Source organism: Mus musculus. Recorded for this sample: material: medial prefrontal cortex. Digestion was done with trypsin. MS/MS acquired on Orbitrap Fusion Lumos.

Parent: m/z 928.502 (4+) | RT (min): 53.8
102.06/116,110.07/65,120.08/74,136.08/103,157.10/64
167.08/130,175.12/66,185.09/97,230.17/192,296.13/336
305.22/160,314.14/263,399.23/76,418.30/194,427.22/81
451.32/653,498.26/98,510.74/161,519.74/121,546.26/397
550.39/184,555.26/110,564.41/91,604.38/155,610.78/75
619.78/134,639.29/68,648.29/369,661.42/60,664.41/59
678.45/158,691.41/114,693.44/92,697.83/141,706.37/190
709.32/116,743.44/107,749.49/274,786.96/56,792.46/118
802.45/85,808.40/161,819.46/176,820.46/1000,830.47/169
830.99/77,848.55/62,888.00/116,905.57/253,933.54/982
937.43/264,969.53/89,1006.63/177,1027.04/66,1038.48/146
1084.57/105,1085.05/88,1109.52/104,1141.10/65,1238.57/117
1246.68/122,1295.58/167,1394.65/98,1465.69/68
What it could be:
1. [TMTpro]-LWSEIPSEIAIDDYDSSGTSK[TMTpro]DEIK[TMTpro] - 90%
Modified residues: a TMTpro tag on the N-terminus, a TMTpro tag on K21 and a TMTpro tag on K25; Intensity explained: 54%; Cleavages seen: 18 of 24; Protein match: Inositol 1,4,5-trisphosphate-gated calcium channel ITPR1 (Itpr1, P11881); Species: Mus musculus; Neutral mass: 3709.979 Da; Order not shown by the fragments: P6-E8, I9-A10, G18-T19, S20-D22
Assignments:
m/z 102.06: immonium E
m/z 136.08: immonium Y
m/z 157.10: internal PS-28
m/z 167.08: internal PS-18
m/z 185.09: internal PS
m/z 296.13: internal PSE-18
m/z 305.22: intact tag
m/z 314.14: internal PSE
m/z 418.30: b1
m/z 427.22: internal SEIP
m/z 451.32: y1
m/z 498.26: internal PSEIA
m/z 564.41: y2
m/z 604.38: b2
m/z 664.41: y6^2+
m/z 691.41: b3
m/z 693.44: y3
m/z 743.44: y8^2+
m/z 786.96: y9^2+
m/z 792.46: a4
m/z 802.45: b4-18
m/z 820.46: b4
m/z 830.47: y10^2+
m/z 888.00: y11^2+
m/z 933.54: b5
m/z 969.53: y12^2+
m/z 1027.04: y13^2+
m/z 1084.57: y14^2+
m/z 1141.10: y15^2+
m/z 1246.68: b8
Another precursor seems to contribute: [TMTpro]-C[Carbamidomethyl]EDVETAEGVALTVTGVAQVK[TMTpro], 3+, precursor 928.84. Ions: y2 550.39, y3 678.45, b3 709.32, y4 749.49, b5 937.43, y7 1006.63, b6 1038.48, b7 1109.52, b9 1295.58, b10 1394.65, b11 1465.69